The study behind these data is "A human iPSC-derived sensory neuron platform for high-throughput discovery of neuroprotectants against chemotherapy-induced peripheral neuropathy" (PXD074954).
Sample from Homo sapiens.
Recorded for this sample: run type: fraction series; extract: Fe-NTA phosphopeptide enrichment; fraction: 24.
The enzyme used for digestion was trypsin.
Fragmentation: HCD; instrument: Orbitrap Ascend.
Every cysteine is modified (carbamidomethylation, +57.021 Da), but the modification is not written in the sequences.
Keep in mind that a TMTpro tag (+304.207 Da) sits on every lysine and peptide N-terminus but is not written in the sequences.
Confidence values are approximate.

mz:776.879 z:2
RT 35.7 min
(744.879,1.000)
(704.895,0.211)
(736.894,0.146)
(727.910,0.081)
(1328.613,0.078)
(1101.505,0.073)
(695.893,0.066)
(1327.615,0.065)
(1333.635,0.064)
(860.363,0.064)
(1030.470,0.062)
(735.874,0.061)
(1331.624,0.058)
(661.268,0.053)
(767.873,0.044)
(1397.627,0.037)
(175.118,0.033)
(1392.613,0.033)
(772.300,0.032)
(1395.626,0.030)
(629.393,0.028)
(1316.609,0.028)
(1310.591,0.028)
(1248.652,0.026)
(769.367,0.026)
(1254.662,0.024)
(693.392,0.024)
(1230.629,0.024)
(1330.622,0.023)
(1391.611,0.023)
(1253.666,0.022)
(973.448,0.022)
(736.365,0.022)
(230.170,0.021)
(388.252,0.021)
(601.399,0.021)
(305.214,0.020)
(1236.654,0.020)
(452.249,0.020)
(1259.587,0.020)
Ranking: {"M(ox)AGIAQGVY(ph)SR": "confident"}
Theoretical neutral mass: 1551.7441 Da
Explained intensity: 54%
Bonds covered: 6 of 10
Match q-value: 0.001
From protein: Acyl-CoA dehydrogenase family member 11 (ACAD11, Q709F0)
Position in protein: 316-326
Observed mass: 1551.743 Da
What each peak is: y1+ (175.118) | intact tag (305.214) | b1+ (452.249) | b4-CH4SO+ (629.393) | y5+ (661.268) | b4+ (693.392) | parent-CH4SO++ (744.879) | parent-H2O++ (767.873) | y6-NH3+ (772.300) | y7+ (860.363) | y8+ (973.448) | y9+ (1030.470) | y10+ (1101.505)